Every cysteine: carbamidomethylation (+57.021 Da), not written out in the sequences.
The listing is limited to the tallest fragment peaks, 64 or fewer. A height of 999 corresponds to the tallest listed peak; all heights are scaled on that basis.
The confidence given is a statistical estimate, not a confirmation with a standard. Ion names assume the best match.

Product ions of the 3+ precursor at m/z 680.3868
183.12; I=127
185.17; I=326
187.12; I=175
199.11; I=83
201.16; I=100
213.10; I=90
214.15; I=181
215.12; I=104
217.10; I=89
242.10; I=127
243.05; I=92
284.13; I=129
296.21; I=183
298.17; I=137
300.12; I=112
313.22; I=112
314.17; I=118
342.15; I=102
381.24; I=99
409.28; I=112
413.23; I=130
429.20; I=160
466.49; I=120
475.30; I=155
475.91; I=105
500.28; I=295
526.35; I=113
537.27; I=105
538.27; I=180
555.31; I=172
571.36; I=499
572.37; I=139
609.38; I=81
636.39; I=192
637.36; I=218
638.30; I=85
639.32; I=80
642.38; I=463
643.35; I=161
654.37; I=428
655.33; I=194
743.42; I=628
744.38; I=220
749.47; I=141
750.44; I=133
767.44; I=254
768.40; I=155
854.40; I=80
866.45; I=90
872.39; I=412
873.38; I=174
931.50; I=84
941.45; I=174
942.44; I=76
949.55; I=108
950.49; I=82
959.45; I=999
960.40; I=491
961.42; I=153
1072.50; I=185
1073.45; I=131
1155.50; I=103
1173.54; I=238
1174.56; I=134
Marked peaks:
  185.17 y1 +R[Label:13C(6)15N(4)]
  298.17 y2 +L
  429.20 y3 +M
  500.28 y4 +A
  571.36 y5 +A
  642.38 y6 +A
  743.42 y7 +T
  872.39 y8 +E
  959.45 y9 +S
  1072.50 y10 +L
  1173.54 y11 +T
  242.10 b2 +QL
  313.22 b3 +A
  555.31 b5 +LE
  654.37 b6 +V
  767.44 b7 +I
  866.45 b8 +V
  854.40 y8-H2O
  409.28 b4-NH3
  538.27 b5-NH3
  636.39 b6-H2O
  749.47 b7-H2O
  949.55 b9-H2O
  475.30 b9-H2O²⁺
  214.15 a2
  537.27 b5-H2O or y10²⁺
  572.37 y5 M+1
  643.35 y6 M+1
  655.33 b6 M+1
  744.38 y7 M+1
  768.40 b7 M+1
  873.38 y8 M+1
  950.49 b9-H2O M+1
  960.40 y9 M+1
  1073.45 y10 M+1
  1174.56 y11 M+1
ID: QLALEVIVTLSETAAAMLR[Label:13C(6)15N(4)] (99%)
Modified residues: a heavy SILAC label on R19
Formula: C83[13C]6H157N19[15N]4O28S
Precursor error: +0.7 ppm
Organism: Homo sapiens
Precursor neutral mass: 2038.139 Da
Order not fixed by the main ion series: Q1-L2, L4-E5

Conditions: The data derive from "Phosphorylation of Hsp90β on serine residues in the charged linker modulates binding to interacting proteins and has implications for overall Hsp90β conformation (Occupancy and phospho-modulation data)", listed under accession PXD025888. The sample was sourced from Homo sapiens. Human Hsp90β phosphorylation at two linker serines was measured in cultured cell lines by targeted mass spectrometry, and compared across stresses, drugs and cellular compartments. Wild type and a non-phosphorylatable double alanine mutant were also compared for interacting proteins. Measurements were performed with Orbitrap Fusion as the instrument. MS2 resolution: low (0.5 m/z tolerance).